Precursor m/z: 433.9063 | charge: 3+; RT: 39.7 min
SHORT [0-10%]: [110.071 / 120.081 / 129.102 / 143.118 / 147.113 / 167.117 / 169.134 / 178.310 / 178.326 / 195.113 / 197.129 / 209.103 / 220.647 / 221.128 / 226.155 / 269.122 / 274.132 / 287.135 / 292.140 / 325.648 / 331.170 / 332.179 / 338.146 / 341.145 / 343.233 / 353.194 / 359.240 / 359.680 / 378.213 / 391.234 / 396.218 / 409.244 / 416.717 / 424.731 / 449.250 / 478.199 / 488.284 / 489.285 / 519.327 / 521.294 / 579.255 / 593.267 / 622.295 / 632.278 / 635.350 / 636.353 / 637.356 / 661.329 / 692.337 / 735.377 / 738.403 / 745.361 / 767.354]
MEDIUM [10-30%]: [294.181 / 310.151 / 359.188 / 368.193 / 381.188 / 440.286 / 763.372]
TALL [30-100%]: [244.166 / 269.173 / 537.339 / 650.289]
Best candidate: ATHAPDGLPPVPK [confident, 99%]
Modifications: none; Elemental formula: C59H94N16O17; Share of listed intensity explained: 75%; Backbone bonds with an ion: 9 of 12; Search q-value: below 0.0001; Neutral mass: 1298.697 Da; Specificity: one end was not made by the enzyme; Residues whose order the peaks leave open: A1-H3, P5-D6
Peak labels: {"537.339": "y5", "269.173": "y5 2+", "650.289": "b7", "244.166": "y2", "381.188": "b4", "763.372": "b8", "294.181": "internal PPV", "440.286": "y4", "310.151": "b3", "735.377": "a8", "226.155": "y2-H2O", "632.278": "b7-H2O", "129.102": "y1-H2O", "745.361": "b8-H2O", "110.071": "immonium H", "622.295": "a7", "353.194": "a4", "209.103": "internal HA", "147.113": "y1", "391.234": "internal PPVP", "343.233": "y3", "195.113": "internal PP", "325.648": "b7 2+", "292.140": "b3-H2O", "341.145": "internal APDG", "593.267": "b6", "197.129": "internal PV", "167.117": "internal PP-CO", "220.647": "y4 2+", "169.134": "internal PV-CO"}

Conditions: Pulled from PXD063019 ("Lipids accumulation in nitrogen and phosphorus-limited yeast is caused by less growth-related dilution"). Species listed for the study: Yarrowia lipolytica and Rhodotorula toruloides. Sample conditions: strain: IFO0880; material: cells; method: label-free data-dependent acquisition, Orbitrap Fusion Lumos. The proteins underwent trypsin digestion. The method of fragmentation was HCD.